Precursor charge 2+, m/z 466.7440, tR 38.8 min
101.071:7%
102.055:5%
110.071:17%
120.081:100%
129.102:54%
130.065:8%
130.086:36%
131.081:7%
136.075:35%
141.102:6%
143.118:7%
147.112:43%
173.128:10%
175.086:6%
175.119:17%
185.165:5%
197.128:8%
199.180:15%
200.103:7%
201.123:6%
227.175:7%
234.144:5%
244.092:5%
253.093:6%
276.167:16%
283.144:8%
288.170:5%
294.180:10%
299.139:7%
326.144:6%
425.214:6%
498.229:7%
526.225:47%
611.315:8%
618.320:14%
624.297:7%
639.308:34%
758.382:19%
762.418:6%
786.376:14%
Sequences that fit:
1) [Gln->pyro-Glu]-QREELFK (95%)
Modifications: cyclisation to pyroglutamate on the N-terminus | Elemental formula: C42H65N11O13 | Calculated mass: 931.4763 Da | Precursor mass error: -3.1 ppm | Bonds covered: 3 of 6 | Taxon: Drosophila melanogaster | Neutral mass: 931.473 Da | Order not shown by the fragments: Q1-E4
Identified fragments: 101.071 [immonium Q], 102.055 [immonium E], 120.081 [immonium F], 129.102 [y1-H2O+], 130.086 [y1-NH3+], 147.112 [y1+], 294.180 [y2+], 498.229 [a4+], 526.225 [b4+], 611.315 [a5+], 639.308 [b5+], 758.382 [a6+], 786.376 [b6+]

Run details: Sampled organism(s): Drosophila melanogaster. Protein cleavage by trypsin. The instrument was Q Exactive, and the fragmentation method was HCD.